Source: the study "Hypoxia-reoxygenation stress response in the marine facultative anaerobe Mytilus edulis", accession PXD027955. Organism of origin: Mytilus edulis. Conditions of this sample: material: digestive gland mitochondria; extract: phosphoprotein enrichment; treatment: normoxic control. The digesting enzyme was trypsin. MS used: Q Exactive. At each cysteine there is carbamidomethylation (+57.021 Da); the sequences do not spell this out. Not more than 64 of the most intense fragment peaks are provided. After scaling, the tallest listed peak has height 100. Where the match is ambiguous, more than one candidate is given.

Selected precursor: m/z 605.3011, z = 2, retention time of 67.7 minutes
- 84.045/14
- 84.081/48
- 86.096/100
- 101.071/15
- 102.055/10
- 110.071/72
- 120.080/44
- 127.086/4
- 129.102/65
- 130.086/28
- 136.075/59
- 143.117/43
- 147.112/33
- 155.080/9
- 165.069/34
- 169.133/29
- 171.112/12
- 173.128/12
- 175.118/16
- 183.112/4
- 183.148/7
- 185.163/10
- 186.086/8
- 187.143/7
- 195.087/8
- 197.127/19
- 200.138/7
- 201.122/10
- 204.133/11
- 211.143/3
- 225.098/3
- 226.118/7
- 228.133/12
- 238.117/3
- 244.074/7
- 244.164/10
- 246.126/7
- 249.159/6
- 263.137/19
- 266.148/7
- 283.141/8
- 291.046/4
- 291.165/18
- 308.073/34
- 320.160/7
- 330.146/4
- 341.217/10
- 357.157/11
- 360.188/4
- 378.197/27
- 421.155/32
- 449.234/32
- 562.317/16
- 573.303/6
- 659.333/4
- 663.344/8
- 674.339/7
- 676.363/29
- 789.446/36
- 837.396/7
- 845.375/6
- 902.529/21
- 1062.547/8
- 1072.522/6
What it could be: {"M(ox)CLLNIASSGK": "99%"}
Modified residues: oxidation on M1
Monoisotopic mass: 1208.5893 Da
Error: -1.4 ppm
Share of listed intensity explained: 49%
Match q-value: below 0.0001
Protein's organism: Mytilus edulis
Precursor neutral mass: 1208.588 Da
Ion assignments:
- 84.045/14 = ?
- 84.081/48 = K-NH3 immonium
- 86.096/100 = L/I immonium
- 101.071/15 = ?
- 102.055/10 = ?
- 110.071/72 = ?
- 120.080/44 = ?
- 127.086/4 = ?
- 129.102/65 = y1-H2O
- 130.086/28 = y1-NH3
- 136.075/59 = ?
- 143.117/43 = ?
- 147.112/33 = y1
- 155.080/9 = ?
- 165.069/34 = ?
- 169.133/29 = ?
- 171.112/12 = ?
- 173.128/12 = ?
- 175.118/16 = ?
- 183.112/4 = ?
- 183.148/7 = ?
- 185.163/10 = ?
- 186.086/8 = ?
- 187.143/7 = ?
- 195.087/8 = ?
- 197.127/19 = ?
- 200.138/7 = ?
- 201.122/10 = ?
- 204.133/11 = y2
- 211.143/3 = ?
- 225.098/3 = ?
- 226.118/7 = ?
- 228.133/12 = ?
- 238.117/3 = ?
- 244.074/7 = b2-CH4SO
- 244.164/10 = ?
- 246.126/7 = ?
- 249.159/6 = ?
- 263.137/19 = ?
- 266.148/7 = ?
- 283.141/8 = ?
- 291.046/4 = ?
- 291.165/18 = y3
- 308.073/34 = b2
- 320.160/7 = ?
- 330.146/4 = ?
- 341.217/10 = int(LLN)
- 357.157/11 = b3-CH4SO
- 360.188/4 = y4-H2O
- 378.197/27 = y4
- 421.155/32 = b3
- 449.234/32 = y5
- 562.317/16 = y6
- 573.303/6 = parent-CH4SO++
- 659.333/4 = y7-NH3
- 663.344/8 = ?
- 674.339/7 = ?
- 676.363/29 = y7
- 789.446/36 = y8
- 837.396/7 = ?
- 845.375/6 = ?
- 902.529/21 = y9
- 1062.547/8 = ?
- 1072.522/6 = ?